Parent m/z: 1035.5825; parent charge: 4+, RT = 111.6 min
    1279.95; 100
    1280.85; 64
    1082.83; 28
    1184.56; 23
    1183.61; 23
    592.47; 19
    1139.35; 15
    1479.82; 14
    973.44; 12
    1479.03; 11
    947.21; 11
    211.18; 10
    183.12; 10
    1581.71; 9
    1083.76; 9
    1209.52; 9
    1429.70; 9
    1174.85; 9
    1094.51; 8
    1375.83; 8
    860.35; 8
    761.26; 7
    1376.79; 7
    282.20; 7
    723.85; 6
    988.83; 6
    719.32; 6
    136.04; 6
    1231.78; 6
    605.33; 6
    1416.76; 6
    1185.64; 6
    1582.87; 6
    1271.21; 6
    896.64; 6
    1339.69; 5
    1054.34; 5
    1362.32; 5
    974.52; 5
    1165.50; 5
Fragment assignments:
  761.26 y7
  860.35 y8 +V
  973.44 y9 +I
  1183.61 y11 +PI
  592.47 y11^2
  1339.69 y13 +GV
  1054.34 y20^2
  1082.83 y21^2 +G
  1139.35 y22^2 +I
  1174.85 y23^2 +A
  1279.95 y25^2 +PL
  1416.76 y28^2 +SSV
  719.32 b7
  1094.51 b10 +EFV
  1209.52 b11 +D
  605.33 b11^2
  1581.71 b15
  1429.70 b28^2
  1479.03 b29^2 +V
  947.21 y18^2 or b28-H2O^3
  136.04 Imm-Y
  974.52 y9+i
  1582.87 b15+i
Matches:
- SKGIAYVEFVDVSSVPLAIGLTGQRVLGVPIIVQASQAEK, probability 0.90
Elemental formula: C188H312N48O56 | Precursor mass error: -0.8 ppm | Intensity explained: 62% | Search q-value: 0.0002 | Protein's organism: Mus musculus | Precursor neutral mass: 4138.301 Da

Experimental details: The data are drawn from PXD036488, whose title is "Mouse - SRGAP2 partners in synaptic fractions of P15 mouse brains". The sample under study is from Mus musculus. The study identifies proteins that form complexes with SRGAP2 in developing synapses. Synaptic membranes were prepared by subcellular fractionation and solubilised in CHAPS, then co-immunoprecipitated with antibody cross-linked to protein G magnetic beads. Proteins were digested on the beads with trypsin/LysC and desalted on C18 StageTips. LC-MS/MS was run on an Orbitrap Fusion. Sample conditions: strain: Swiss; material: brain synaptic membrane fraction; time: postnatal day 15; extract: co-immunoprecipitation, on-bead tryptic digest. The proteins were cleaved with trypsin. Which instrument and fragmentation? Orbitrap Fusion and HCD. The fragment scans are low resolution (about ±0.5 m/z).